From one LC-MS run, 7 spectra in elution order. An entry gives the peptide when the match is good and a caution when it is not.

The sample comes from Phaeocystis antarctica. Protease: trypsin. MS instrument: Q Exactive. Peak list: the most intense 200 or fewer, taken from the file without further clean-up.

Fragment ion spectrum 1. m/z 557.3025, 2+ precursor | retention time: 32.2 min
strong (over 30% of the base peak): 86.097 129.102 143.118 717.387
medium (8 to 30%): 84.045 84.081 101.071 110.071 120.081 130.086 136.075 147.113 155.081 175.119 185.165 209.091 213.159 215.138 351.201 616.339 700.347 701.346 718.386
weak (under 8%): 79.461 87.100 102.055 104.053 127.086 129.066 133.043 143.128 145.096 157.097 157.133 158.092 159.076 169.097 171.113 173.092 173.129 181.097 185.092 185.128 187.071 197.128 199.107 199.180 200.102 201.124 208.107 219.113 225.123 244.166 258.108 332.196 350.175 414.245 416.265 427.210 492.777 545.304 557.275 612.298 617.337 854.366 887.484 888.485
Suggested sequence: EPGITAEQIR - fairly high
Measured neutral mass: 1112.590 Da; Residues the ladder does not order: G3-I4, Q8-I9
Peak identities: 86.097 is immonium L/I; 717.387 is y6; 175.119 is y1; 209.091 is b2-H2O; 616.339 is y5; 101.071 is immonium Q; 84.045 is immonium E-H2O; 718.386 is y6 M+1; 102.055 is a1; 617.337 is y5 M+1; 887.484 is y8; 416.265 is y3; 158.092 is y1-NH3; 199.107 is a2; 888.485 is y8 M+1; 87.100 is immonium L/I M+1; 545.304 is y4; 492.777 is y9++

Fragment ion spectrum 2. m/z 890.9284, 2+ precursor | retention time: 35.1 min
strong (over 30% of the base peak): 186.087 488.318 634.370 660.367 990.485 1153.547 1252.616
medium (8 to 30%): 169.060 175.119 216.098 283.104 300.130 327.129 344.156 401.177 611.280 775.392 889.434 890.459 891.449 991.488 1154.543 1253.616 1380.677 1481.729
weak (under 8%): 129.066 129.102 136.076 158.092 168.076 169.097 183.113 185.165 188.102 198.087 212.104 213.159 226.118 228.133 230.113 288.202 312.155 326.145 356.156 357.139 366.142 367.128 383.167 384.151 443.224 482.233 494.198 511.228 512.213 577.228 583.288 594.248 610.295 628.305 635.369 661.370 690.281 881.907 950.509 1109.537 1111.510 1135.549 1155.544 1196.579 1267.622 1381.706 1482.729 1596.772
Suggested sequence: no peptide assigned
Measured neutral mass: 1779.842 Da

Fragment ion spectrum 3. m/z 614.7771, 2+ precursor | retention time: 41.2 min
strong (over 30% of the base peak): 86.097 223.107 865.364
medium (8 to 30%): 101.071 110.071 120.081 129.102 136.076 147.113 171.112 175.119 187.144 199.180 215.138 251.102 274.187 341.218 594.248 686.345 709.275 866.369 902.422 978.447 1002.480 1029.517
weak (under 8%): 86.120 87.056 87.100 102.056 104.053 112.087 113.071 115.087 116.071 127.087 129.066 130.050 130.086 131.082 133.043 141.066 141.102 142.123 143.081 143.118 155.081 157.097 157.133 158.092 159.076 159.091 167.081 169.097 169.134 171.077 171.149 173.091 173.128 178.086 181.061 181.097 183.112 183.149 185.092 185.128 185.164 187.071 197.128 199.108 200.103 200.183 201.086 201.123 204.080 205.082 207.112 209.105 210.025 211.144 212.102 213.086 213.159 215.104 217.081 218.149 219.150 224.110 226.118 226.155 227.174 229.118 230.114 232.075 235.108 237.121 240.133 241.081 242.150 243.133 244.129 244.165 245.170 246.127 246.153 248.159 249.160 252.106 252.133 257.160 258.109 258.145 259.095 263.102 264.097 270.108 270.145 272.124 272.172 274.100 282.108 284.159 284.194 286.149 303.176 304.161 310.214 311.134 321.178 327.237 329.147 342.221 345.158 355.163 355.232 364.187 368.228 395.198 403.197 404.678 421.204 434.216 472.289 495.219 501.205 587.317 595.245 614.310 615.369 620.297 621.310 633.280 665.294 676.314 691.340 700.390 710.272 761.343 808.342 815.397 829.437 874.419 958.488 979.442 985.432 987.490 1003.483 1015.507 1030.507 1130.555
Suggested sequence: no reliable match
Measured neutral mass: 1227.540 Da

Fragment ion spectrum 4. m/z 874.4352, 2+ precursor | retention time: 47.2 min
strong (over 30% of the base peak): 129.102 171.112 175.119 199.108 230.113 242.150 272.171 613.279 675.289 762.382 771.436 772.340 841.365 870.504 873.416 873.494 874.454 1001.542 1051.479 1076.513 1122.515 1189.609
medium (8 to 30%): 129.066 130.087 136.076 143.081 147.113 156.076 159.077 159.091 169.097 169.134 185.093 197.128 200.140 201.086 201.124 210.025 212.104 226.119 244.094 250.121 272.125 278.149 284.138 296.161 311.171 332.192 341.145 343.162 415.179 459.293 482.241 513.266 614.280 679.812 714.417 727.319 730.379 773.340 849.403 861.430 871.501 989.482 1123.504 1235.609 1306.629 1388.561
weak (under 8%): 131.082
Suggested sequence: VAAAEALADSSPMTTGGAK - fairly high
Protein match: V-type proton ATPase subunit D (PANT1444_LOCUS18410, A0A7S0HZB4); Species: Phaeocystis antarctica; Measured neutral mass: 1746.856 Da; Residues the ladder does not order: V1-A2, A4-E5, D9-S10, P12-T15, G16-A18
Peak identities: 171.112 is b2; 1122.515 is y12; 129.102 is y1-H2O; 762.382 is y8; 1051.479 is y11; 242.150 is b3; 849.403 is y9; 147.113 is y1; 1235.609 is y13; 513.266 is b6; 201.124 is y2-NH3; 272.125 is internal-AAE; 1306.629 is y14; 130.087 is y1-NH3; 200.140 is y2-H2O; 332.192 is y4; 343.162 is internal-AAAE
Another precursor seems to contribute: VTQTEGMMVGPSAGAAIK, 2+, precursor 874.44. Ions: 459.293 is y5; 714.417 is y8; 771.436 is y9; 870.504 is y10; 1001.542 is y11; 1189.609 is y13

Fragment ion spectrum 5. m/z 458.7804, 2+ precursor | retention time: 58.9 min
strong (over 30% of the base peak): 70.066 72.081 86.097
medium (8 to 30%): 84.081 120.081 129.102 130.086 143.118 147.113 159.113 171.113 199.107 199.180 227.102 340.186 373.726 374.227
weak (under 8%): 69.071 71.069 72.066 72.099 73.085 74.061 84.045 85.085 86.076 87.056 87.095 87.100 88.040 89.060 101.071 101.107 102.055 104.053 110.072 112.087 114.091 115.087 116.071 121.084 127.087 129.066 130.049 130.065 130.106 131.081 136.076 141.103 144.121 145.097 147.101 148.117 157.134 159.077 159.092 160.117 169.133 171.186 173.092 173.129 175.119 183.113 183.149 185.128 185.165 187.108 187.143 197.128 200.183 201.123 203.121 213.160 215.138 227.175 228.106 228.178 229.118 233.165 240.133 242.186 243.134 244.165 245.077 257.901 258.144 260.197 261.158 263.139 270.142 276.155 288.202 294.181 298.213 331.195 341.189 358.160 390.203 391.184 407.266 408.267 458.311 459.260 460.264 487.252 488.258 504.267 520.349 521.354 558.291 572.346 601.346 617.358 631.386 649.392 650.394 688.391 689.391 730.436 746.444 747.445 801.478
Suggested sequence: not identified
Measured neutral mass: 915.546 Da

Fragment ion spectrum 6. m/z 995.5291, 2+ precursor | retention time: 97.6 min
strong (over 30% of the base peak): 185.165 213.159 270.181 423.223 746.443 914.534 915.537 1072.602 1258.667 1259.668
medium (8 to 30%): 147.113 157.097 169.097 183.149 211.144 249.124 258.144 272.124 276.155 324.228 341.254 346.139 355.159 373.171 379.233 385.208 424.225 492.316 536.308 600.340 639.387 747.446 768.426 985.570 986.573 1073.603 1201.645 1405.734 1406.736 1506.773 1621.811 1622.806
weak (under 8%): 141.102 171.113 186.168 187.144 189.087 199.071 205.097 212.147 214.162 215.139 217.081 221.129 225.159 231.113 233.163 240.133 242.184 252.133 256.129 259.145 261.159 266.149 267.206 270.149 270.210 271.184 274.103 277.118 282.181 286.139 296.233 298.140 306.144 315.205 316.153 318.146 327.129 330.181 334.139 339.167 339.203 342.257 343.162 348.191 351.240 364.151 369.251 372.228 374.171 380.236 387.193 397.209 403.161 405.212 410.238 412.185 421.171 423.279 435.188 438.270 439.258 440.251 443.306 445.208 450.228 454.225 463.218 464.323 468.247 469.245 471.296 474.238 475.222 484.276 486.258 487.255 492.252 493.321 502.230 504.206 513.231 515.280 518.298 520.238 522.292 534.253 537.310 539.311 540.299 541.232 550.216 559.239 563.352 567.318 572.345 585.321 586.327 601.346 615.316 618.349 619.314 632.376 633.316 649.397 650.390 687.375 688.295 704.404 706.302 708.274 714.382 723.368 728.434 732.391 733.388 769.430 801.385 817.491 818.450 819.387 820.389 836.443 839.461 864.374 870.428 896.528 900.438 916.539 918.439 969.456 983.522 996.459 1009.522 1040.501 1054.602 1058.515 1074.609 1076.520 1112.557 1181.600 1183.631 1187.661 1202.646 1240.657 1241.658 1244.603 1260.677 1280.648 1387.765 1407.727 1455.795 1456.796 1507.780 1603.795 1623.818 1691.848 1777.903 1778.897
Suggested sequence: unassigned
Measured neutral mass: 1989.044 Da

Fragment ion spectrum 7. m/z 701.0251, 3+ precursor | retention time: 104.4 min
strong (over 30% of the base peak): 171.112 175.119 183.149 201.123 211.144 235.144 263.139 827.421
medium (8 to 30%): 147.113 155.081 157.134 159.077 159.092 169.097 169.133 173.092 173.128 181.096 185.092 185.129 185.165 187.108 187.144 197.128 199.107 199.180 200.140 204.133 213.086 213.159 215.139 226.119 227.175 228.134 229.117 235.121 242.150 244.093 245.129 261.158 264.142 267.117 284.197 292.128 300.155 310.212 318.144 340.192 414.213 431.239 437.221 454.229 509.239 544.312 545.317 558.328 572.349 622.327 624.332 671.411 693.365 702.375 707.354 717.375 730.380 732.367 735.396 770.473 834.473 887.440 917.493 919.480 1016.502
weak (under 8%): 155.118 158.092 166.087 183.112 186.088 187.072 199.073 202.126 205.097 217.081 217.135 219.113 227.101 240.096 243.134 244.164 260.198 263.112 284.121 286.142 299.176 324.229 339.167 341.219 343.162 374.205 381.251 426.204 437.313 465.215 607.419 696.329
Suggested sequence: YVYQPIENLM(ox)VLLM(ox)TNK - medium
Measured neutral mass: 2100.053 Da
Peak identities: 263.139 is b2; 235.144 is a2; 671.411 is y6-CH4SO; 147.113 is y1; 834.473 is y7; 735.396 is y6; 622.327 is y5; 509.239 is y4; 770.473 is y7-CH4SO; 261.158 is y2; 173.092 is y3-NH3++; 558.328 is y5-CH4SO; 264.142 is b2 M+1; 245.129 is b2-H2O; 717.375 is y12-NH3++; 426.204 is b3